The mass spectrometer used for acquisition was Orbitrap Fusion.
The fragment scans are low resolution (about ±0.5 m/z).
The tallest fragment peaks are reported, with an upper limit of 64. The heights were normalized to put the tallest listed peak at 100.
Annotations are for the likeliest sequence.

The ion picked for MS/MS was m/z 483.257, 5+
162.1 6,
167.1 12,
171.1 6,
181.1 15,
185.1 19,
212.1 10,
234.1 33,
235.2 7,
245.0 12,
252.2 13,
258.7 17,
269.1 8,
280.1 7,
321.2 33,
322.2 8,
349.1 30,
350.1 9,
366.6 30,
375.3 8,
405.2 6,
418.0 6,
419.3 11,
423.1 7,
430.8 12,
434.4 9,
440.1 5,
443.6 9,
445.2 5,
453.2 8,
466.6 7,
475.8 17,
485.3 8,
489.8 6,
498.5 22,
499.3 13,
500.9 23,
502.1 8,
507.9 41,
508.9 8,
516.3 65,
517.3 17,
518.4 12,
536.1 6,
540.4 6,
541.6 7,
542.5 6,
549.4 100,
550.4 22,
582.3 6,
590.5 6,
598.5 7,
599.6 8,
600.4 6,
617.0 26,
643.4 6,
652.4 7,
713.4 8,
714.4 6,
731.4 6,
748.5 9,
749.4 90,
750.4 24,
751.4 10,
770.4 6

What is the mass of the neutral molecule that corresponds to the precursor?
2411.249 Da, where the mass equals 5 times (m/z − 1.00728).

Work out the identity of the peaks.
| m/z | ion |
|---|---|
| 167.1 | y1-H2O |
| 185.1 | y1 |
| 245.0 | b2 |
| 258.7 | y4++ |
| 322.2 | y2 |
| 419.3 | y3 |
| 430.8 | b10++ |
| 500.9 | y9++ |
| 507.9 | b12++ |
| 516.3 | y4 |
| 517.3 | y4 13C |
| 549.4 | y10++ |
| 643.4 | y12++ |
| 652.4 | y5 |
| 731.4 | y6-H2O |
| 749.4 | y6 |
| 750.4 | y6 13C |

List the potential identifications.
M[+15.9949]PGGPK[+8.0142]PGGGPGLSTPGGHPK[+8.0142]PPHR[+10.0083]
P(correct): 0.99
Competing matches: none

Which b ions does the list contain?
b2, b10 and b12.

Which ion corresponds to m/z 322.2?
Identity of m/z 322.2: y2 - the last 2 residues (HR), charge 1+.

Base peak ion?
It is y10++ at m/z 549.4: the last 10 residues (PGGHPKPPHR), charge 2+.

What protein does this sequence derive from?
Splicing factor, proline- and glutamine-rich (SFPQ, P23246), residues 212 to 236.